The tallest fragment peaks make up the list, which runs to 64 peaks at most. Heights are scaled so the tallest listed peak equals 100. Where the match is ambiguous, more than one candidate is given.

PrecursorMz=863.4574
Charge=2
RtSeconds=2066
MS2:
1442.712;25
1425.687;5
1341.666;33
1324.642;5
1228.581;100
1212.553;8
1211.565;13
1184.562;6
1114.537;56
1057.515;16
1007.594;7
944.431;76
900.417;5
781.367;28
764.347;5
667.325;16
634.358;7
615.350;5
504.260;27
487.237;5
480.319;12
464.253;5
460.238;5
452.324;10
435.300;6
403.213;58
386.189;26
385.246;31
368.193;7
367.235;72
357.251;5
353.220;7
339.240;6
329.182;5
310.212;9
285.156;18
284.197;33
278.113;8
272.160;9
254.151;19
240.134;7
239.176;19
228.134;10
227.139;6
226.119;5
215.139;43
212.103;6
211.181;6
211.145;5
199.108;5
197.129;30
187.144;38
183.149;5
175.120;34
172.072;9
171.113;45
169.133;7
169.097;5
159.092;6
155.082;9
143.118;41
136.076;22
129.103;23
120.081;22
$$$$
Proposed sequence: GLLTINGIYNYTPMR 0.99
Elemental formula: C78H124N20O22S | Monoisotopic mass: 1724.8920 Da | Error: +4.8 ppm | Explained intensity: 79% | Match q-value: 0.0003 | Protein's organism: Nitrospira moscoviensis | Residues the ladder does not order: G1-L2, P13-M14
Peak annotations: 175.120 [y1] | 403.213 [y3] | 504.260 [y4] | 667.325 [y5] | 781.367 [y6] | 944.431 [y7] | 1057.515 [y8] | 1114.537 [y9] | 1228.581 [y10] | 1341.666 [y11] | 1442.712 [y12] | 171.113 [b2] | 284.197 [b3] | 385.246 [b4] | 386.189 [y3-NH3] | 487.237 [y4-NH3] | 764.347 [y6-NH3] | 1211.565 [y10-NH3] | 1324.642 [y11-NH3] | 1425.687 [y12-NH3] | 367.235 [b4-H2O] | 480.319 [b5-H2O] | 143.118 [a2] | 357.251 [a4] | 172.072 [int. NG] | 187.144 [int. LT-CO] | 197.129 [int. LT-H2O] | 199.108 [int. TP] | 215.139 [int. LT] | 228.134 [int. IN] | 278.113 [int. YN] | 285.156 [int. ING] | 329.182 [int. TIN] | 136.076 [immonium Y]

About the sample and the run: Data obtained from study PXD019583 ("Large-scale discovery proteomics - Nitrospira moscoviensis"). The biological source of the sample is Nitrospira moscoviensis. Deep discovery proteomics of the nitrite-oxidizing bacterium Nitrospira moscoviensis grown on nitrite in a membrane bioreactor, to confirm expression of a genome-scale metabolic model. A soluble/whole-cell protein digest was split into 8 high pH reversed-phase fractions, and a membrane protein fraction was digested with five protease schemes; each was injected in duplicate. Sample details: strain: M-1; genome: NZ_CP011801.1; material: cells; medium: NOB mineral salts medium with nitrite; setting: membrane bioreactor, steady state; extract: membrane protein fraction (DDM solubilised). Digestion: trypsin. Mass spectrometer used: Q Exactive.